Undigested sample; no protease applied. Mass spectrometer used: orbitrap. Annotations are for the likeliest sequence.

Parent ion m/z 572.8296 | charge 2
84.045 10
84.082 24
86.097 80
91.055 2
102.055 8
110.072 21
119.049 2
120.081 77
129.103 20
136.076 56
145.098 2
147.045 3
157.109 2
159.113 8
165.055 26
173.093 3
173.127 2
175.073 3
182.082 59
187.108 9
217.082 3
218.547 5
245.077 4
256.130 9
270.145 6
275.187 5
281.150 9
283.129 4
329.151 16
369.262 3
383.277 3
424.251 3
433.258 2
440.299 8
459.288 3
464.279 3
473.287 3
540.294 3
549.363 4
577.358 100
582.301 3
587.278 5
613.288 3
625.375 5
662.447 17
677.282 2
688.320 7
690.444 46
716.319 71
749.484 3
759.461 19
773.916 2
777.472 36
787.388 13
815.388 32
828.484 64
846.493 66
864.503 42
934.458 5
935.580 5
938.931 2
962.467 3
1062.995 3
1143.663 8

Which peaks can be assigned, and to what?
m/z 577.358: b5
m/z 86.097: immonium L/I
m/z 846.493: b8-18
m/z 182.082: y1
m/z 136.076: immonium Y
m/z 690.444: b6
m/z 864.503: b8
m/z 777.472: b7
m/z 110.072: immonium H
m/z 759.461: b7-18
m/z 662.447: a6
m/z 281.150: y2
m/z 187.108: int. SV
m/z 159.113: int. SV-28
m/z 440.299: b4
m/z 549.363: a5
m/z 175.073: int. SS
m/z 383.277: b3
m/z 749.484: a7
m/z 473.287: b9-18^2+

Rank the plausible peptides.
{"RILGHLSSVY": "secure"}

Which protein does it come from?
Bromodomain and WD repeat-containing protein 3 (BRWD3, Q6RI45), residues 175 to 184; number of other genes with the same peptide: 1.

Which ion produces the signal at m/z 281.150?
The peak at m/z 281.150 belongs to y2, i.e. the last 2 residues (VY), charge 1+.

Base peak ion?
Peak at m/z 577.358, assigned b5: the first 5 residues (RILGH), charge 1+.